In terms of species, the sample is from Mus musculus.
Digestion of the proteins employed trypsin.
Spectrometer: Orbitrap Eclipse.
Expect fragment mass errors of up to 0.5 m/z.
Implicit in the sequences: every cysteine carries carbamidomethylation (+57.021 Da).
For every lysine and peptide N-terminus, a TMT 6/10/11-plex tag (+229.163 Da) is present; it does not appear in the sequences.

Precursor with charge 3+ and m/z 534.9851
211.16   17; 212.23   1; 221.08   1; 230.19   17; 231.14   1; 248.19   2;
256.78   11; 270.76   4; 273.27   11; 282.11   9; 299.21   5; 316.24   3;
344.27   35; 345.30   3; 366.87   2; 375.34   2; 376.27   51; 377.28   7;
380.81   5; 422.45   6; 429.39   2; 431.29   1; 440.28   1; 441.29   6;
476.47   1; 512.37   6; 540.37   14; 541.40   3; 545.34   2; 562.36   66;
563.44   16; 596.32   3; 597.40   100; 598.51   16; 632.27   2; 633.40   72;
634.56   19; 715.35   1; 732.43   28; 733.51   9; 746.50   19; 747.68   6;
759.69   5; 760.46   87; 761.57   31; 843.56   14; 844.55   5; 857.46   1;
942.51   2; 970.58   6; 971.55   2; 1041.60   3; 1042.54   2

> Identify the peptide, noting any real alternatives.
NPVGYPLAWK
Confidence: 99%

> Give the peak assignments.
a1 at 316.24, b1 at 344.27, y1 at 376.27, y1 isotope at 377.28, b5^2 at 380.81, y5^2 at 422.45, b6^2 at 429.39, b2 at 441.29, b3 at 540.37, b3 isotope at 541.40, y2 at 562.36, y2 isotope at 563.44, b4 at 597.40, b4 isotope at 598.51, y3 at 633.40, y3 isotope at 634.56, a5 at 732.43, y4 at 746.50, y4 isotope at 747.68, b5 at 760.46, b5 isotope at 761.57, y5 at 843.56, y5 isotope at 844.55, b6 at 857.46, b7 at 970.58, b7 isotope at 971.55, b8 at 1041.60, b8 isotope at 1042.54

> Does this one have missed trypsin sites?
The peptide contains none.

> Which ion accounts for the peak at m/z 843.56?
What appears at m/z 843.56 is y5, namely the last 5 residues (PLAWK), charge 1+.

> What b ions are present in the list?
b1, b2, b3, b4, b5, b6, b7 and b8.

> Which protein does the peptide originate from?
Endoplasmic reticulum aminopeptidase 1 (Erap1, Q9EQH2), residues 831 to 840.